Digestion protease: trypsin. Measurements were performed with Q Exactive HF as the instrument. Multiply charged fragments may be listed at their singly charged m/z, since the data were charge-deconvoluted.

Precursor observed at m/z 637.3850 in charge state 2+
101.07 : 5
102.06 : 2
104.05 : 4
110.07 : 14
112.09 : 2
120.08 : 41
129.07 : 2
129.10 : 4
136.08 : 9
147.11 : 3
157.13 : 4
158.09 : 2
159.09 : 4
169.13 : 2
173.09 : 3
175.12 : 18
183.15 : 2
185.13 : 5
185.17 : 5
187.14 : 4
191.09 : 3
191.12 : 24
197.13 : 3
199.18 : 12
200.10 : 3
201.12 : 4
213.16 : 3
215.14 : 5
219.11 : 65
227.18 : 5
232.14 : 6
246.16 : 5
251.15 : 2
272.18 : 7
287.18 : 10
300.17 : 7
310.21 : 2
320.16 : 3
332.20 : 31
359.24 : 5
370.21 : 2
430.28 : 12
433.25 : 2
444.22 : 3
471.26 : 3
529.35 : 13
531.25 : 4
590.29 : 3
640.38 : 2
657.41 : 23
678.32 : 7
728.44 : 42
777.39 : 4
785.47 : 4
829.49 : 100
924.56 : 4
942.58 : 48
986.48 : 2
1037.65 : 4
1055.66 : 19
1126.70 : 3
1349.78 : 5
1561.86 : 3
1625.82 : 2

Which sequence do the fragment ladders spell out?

Taking the precursor at m/z 637.3850 with its charge of 2+, we get a neutral mass of 1272.755 Da.

y series read C-terminus first; origin at water plus a proton (19.018):
y1 175.12: +156.10 = R
y2 246.16: +71.04 = A
y3 359.24: +113.08 = L/I
y4 430.28: +71.04 = A
y5 529.35: +99.07 = V
y6 657.41: +128.06 = Q
y7 728.44: +71.03 = A
y8 829.49: +101.05 = T
y9 942.58: +113.09 = L/I
y10 1055.66: +113.08 = L/I
y11 1126.70: +71.04 = A
Between the last y ion and the whole peptide (MH+): 147.06 = F

b series, N-terminal residue first, counted from a proton (1.007):
b2 219.11: +218.10 = a mass that would fit A + F
b3 332.20: +113.09 = L/I

The assignment is FALLTAQVALAR, and calculation gives its mass as 1272.755 Da. Caveat: nothing in these steps tells L from I.

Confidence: 0.99
Assignments:
- imm Q, 101.07
- imm R-NH3, 112.09
- imm F, 120.08
- int(AL-CO), 157.13
- y1-NH3, 158.09
- int(TA), 173.09
- y1, 175.12
- int(AL), 185.13
- int(LT-CO), 187.14
- a2, 191.12
- int(LT-H2O), 197.13
- int(LL-CO), 199.18
- int(AQ), 200.10
- int(LT), 215.14
- b2, 219.11
- int(LL), 227.18
- y2, 246.16
- b3, 332.20
- y3, 359.24
- int(AQVA), 370.21
- y4, 430.28
- y5, 529.35
- y6-NH3, 640.38
- y6, 657.41
- y7, 728.44
- y8, 829.49
- y9-H2O, 924.56
- y9, 942.58
- y10-H2O, 1037.65
- y10, 1055.66
- y11, 1126.70